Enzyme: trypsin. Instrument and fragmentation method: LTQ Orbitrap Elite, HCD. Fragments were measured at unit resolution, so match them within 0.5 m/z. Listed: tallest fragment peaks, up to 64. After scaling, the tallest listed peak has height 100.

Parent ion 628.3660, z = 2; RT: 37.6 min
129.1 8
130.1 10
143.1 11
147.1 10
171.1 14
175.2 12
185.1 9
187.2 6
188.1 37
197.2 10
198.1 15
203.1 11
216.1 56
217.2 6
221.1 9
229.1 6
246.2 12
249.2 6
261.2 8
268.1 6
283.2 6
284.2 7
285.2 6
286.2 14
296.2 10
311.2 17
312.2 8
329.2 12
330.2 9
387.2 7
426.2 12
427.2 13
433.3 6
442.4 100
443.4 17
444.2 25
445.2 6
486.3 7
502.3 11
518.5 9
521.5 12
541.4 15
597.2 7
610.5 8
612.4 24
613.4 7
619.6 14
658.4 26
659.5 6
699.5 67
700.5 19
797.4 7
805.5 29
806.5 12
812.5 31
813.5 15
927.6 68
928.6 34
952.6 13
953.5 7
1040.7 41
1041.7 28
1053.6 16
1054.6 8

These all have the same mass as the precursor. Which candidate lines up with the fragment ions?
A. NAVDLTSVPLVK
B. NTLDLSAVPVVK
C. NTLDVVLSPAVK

Select B (NTLDLSAVPVVK).

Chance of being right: 0.99
Fragment assignments: 147.1 (y1), 246.2 (y2), 442.4 (y4), 541.4 (y5), 612.4 (y6), 699.5 (y7), 812.5 (y8), 927.6 (y9), 1040.7 (y10), 216.1 (b2), 329.2 (b3), 444.2 (b4), 129.1 (y1-18), 130.1 (y1-17), 229.1 (y2-17), 198.1 (b2-18), 311.2 (b3-18), 426.2 (b4-18), 427.2 (b4-17), 797.4 (b8-17), 188.1 (a2), 619.6 (parent-18^2), 443.4 (y4 M+1), 445.2 (b4 M+1), 613.4 (y6 M+1), 700.5 (y7 M+1), 813.5 (y8 M+1), 928.6 (y9 M+1), 1041.7 (y10 M+1)